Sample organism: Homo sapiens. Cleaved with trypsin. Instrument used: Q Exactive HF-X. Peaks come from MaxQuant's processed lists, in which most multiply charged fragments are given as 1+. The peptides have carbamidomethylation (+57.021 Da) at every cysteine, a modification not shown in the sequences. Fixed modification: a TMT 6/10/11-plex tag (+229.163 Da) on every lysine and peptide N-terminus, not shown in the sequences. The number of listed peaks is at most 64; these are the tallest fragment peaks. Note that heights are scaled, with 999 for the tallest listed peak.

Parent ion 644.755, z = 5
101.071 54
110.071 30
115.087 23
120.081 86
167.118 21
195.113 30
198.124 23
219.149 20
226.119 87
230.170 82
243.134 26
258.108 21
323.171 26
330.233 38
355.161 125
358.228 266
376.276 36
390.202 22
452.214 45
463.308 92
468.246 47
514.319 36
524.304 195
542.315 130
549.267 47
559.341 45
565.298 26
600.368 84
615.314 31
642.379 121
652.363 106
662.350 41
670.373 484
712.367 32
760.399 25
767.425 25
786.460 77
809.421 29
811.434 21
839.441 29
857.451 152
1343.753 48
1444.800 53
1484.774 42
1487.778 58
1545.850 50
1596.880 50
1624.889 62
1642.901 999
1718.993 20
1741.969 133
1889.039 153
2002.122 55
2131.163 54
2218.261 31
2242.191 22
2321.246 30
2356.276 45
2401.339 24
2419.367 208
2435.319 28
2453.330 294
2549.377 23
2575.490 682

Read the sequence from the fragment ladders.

The uncharged mass of the precursor at m/z 644.755 (5+) is 3218.739 Da.

Beginning at water plus a proton (19.018), read the y ions from the C-terminus:
y1 376.276: +357.258 = K(+229.16)
y2 463.308: +87.032 = S
y3 600.368: +137.060 = H
y4 760.399: +160.031 = C(+57.02)
y5 857.451: +97.052 = P
y7 1343.753: +486.302 = possibly E + K(+229.16)
y8 1444.800: +101.047 = T
y9 1545.850: +101.050 = T
y10 1642.901: +97.051 = P
y11 1741.969: +99.068 = V
y12 1889.039: +147.070 = F
y13 2002.122: +113.083 = L/I
y14 2131.163: +129.041 = E
y16 2356.276: +225.113 = possibly P + Q
y17 2453.330: +97.054 = P
Taking the last y ion from MH+ leaves 766.42 = an unassigned stretch

Beginning at a proton (1.007), read the b ions from the N-terminus:
b1 358.228: +357.221 = Q with the terminal +229.16
b3 542.315: +184.087 = possibly P + S
b4 670.373: +128.058 = Q
b5 767.425: +97.052 = P

The steps fix Q(184.087 Da)QPP(225.113 Da)ELFVPTT(486.302 Da)PCHSK, where a mass stands for residues that they leave open. L stands for leucine or isoleucine, which have the same mass.

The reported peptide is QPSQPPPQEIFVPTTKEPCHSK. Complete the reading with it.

Gap 184.087 -> PS (184.085)
Gap 225.113 -> PQ (225.111)
Gap 486.302 -> K(tmt)E (486.300)
Total: 3218.737 Da calculated, 3218.739 Da from the precursor.

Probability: 99%
Annotated peaks:
| m/z | ion |
|---|---|
| 101.071 | Q immonium |
| 110.071 | H immonium |
| 120.081 | F immonium |
| 167.118 | internal PP-CO |
| 195.113 | internal PP |
| 198.124 | internal QP-CO |
| 226.119 | internal QP |
| 230.170 | cleaved tag |
| 243.134 | internal EI |
| 258.108 | internal QE |
| 323.171 | internal QPP |
| 330.233 | a_1 |
| 355.161 | internal PQE |
| 358.228 | b_1 |
| 376.276 | y_1 |
| 390.202 | internal EIF |
| 452.214 | internal PPQE |
| 463.308 | y_2 |
| 468.246 | internal PQEI |
| 514.319 | a_3 |
| 524.304 | b_3-H2O |
| 542.315 | b_3 |
| 549.267 | internal PPPQE |
| 565.298 | internal PPQEI |
| 600.368 | y_3 |
| 615.314 | internal PQEIF |
| 642.379 | a_4 |
| 652.363 | b_4-H2O |
| 662.350 | internal PPPQEI |
| 670.373 | b_4 |
| 712.367 | internal PPQEIF |
| 760.399 | y_4 |
| 767.425 | b_5 |
| 786.460 | internal PTTKE |
| 839.441 | y_5-H2O |
| 857.451 | y_5 |
| 1343.753 | y_7 |
| 1444.800 | y_8 |
| 1545.850 | y_9 |
| 1624.889 | y_10-H2O |
| 1642.901 | y_10 |
| 1741.969 | y_11 |
| 1889.039 | y_12 |
| 2002.122 | y_13 |
| 2131.163 | y_14 |
| 2242.191 | y_15-NH3 |
| 2356.276 | y_16 |
| 2435.319 | y_17-H2O |
| 2453.330 | y_17 |